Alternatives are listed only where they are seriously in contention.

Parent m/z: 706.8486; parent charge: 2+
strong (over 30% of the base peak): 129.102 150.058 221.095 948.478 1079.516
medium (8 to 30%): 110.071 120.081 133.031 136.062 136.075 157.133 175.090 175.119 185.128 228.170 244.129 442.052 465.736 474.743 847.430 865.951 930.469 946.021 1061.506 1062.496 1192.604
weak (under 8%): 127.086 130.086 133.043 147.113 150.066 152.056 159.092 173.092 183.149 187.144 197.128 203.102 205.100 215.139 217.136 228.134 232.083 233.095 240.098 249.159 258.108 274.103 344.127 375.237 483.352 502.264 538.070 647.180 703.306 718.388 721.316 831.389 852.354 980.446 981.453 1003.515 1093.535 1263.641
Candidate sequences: {"VKFSQQETMLAM": 0.98}
Bonds covered: 8 of 11 | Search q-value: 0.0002 | Order taken from the database: V1-K2, S4-Q6
Peaks accounted for:
150.058,y1
1079.516,b9
221.095,y2
948.478,b8
120.081,immonium F
930.469,b8-H2O
1192.604,b10
185.128,LA internal
1061.506,b9-H2O
847.430,b7
465.736,b8-H2O 2+
474.743,b8 2+
157.133,LA-CO internal
228.170,b2
1062.496,b9-NH3
233.095,TM internal
1263.641,b11
205.100,TM-CO internal
375.237,b3
258.108,QE internal
718.388,b6
240.098,QE-H2O internal

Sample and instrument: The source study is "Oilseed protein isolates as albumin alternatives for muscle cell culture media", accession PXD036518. Sample details: organism: Brassica napus; material: rapeseed protein isolate; extract: alkaline extraction, acid precipitation, soluble at pH 7.2, ultrafiltration 3 kDa. Proteins were cut into peptides with trypsin. Mass spectrometer Orbitrap Exploris 480, fragmentation HCD.